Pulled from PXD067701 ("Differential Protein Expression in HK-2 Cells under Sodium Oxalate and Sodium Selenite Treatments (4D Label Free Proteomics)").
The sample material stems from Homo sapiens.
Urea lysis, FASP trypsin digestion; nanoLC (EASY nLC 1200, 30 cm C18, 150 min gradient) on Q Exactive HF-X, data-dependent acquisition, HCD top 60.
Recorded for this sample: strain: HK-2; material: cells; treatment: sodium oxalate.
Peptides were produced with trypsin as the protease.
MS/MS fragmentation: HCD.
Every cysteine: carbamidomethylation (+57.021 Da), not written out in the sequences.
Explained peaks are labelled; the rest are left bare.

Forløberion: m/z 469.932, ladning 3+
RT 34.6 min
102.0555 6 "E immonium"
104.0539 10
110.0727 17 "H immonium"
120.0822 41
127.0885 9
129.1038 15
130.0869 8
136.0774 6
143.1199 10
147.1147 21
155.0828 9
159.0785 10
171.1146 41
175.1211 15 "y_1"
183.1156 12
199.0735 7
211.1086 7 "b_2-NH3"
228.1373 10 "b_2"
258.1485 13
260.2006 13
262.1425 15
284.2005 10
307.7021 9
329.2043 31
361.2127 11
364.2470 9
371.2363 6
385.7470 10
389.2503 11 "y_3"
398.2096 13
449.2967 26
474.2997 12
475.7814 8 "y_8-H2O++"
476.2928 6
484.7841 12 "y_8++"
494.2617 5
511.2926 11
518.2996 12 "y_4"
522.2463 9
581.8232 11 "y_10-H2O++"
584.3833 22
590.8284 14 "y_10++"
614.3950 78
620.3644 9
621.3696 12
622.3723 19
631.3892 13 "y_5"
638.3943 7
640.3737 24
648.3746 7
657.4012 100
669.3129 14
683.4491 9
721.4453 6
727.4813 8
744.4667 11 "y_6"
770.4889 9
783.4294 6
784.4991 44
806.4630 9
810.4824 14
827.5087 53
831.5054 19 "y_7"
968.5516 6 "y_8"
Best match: INPDHSIIETLR
Posterior probability: 0.99
Modifications: none
Theoretical neutral mass: 1406.7518 Da
Matched intensity: 17%
Bonds covered: 8 of 11
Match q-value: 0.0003
Protein match: Heat shock protein HSP 90-alpha (HSP90AA1, P07900)
Protein positions: 636-647